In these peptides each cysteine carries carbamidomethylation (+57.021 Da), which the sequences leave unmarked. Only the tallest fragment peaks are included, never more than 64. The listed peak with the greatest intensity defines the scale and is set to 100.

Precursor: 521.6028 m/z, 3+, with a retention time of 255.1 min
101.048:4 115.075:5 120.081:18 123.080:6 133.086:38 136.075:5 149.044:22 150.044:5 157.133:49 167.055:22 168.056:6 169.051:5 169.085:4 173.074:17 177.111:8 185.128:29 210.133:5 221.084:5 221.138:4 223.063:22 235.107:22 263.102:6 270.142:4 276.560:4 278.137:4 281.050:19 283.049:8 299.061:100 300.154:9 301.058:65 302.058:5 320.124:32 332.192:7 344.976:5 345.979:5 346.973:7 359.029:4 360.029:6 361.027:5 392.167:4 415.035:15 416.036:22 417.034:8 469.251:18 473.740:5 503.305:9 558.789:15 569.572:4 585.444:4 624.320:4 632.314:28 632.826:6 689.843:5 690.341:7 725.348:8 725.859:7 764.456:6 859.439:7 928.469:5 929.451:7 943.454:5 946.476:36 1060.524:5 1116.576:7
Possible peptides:
- IADFGLSNLYHQGK 0.99
Elemental formula: C71H107N19O21
Calculated mass: 1561.7889 Da
Error: -1.5 ppm
Cleavages seen: 8 of 13
Protein's organism: Homo sapiens
Ion assignments: 120.081 immonium F; 136.075 immonium Y; 157.133 a2; 185.128 b2; 300.154 b3; 320.124 internal-DFG; 332.192 y3; 469.251 y4; 473.740 y8^2; 558.789 y10^2; 632.314 y5; 689.843 y12^2; 690.341 y12^2 iso1; 859.439 y7; 928.469 y8-H2O; 929.451 y8-NH3; 946.476 y8; 1116.576 y10

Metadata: Organism(s): Homo sapiens. Sample details: extract: multidrug inhibitor bead kinase enrichment; method: 2 m monolithic silica-C18 column, Q Exactive. Proteins were digested with trypsin. How were the ions fragmented? By HCD.